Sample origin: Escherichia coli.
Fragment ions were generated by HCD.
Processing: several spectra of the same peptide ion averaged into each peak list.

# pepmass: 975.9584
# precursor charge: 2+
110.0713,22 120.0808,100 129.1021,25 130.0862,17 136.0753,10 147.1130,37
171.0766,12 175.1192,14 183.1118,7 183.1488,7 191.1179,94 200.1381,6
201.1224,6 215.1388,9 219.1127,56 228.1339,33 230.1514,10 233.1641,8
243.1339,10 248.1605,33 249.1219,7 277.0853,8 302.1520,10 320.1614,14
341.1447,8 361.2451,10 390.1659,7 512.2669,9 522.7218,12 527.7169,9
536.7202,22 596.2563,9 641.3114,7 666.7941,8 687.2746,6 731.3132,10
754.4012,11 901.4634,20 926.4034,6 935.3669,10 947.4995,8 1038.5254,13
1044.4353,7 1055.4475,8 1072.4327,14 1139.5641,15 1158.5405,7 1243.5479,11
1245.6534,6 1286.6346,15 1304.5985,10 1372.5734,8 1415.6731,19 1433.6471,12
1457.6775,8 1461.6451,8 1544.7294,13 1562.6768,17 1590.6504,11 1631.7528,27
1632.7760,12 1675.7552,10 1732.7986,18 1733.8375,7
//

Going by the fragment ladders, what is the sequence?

Precursor m/z 975.9584 at 2+ works out to 1949.902 Da neutral mass.

y ions in order from the C-terminus, measured from water plus a proton (19.018):
y1 147.1130: +128.0952 = K
y2 248.1605: +101.0475 = T
y3 361.2451: +113.0846 = L/I
y4 512.2669: +151.0218 = E(+21.98)
y5 641.3114: +129.0445 = E
y6 754.4012: +113.0898 = L/I
y7 901.4634: +147.0622 = F
y8 1038.5254: +137.0620 = H
y9 1139.5641: +101.0387 = T
y10 1286.6346: +147.0705 = F
y11 1415.6731: +129.0385 = E
y12 1544.7294: +129.0563 = E
y13 1631.7528: +87.0234 = S
y14 1732.7986: +101.0458 = T
The last y ion falls 218.11 short of MH+, which corresponds to possibly A + F (order not shown)

b series from the N-terminal end, starting value H+ (1.007):
b2 219.1127: +218.1054 = possibly A + F (order not shown)
b3 320.1614: +101.0487 = T

Putting the steps together: [218.1054 Da]TSEEFTHFLEE(+21.98)LTK. This is not a full sequence. L is written for L/I.

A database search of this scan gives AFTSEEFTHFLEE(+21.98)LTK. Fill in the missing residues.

The gap of 218.1054 is AF, calculated 218.106.
The peptide's calculated mass is 1949.902 Da.

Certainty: 99%
Peaks accounted for: 120.0808 (Imm-F) | 191.1179 (a2) | 219.1127 (b2) | 147.1130 (y1) | 248.1605 (y2) | 1631.7528 (y13) | 129.1021 (y1-H2O) | 110.0713 (Imm-H) | 901.4634 (y7) | 1415.6731 (y11) | 1732.7986 (y14) | 130.0862 (y1-NH3) | 1562.6768 (a13) | 1139.5641 (y9) | 1286.6346 (y10) | 320.1614 (b3) | 1038.5254 (y8) | 1544.7294 (y12) | 1632.7760 (y13 iso1) | 1590.6504 (b13) | 754.4012 (y6) | 302.1520 (b3-H2O) | 230.1514 (y2-H2O) | 361.2451 (y3) | 243.1339 (int LE) | 215.1388 (int LT) | 512.2669 (y4) | 249.1219 (int FT) | 641.3114 (y5)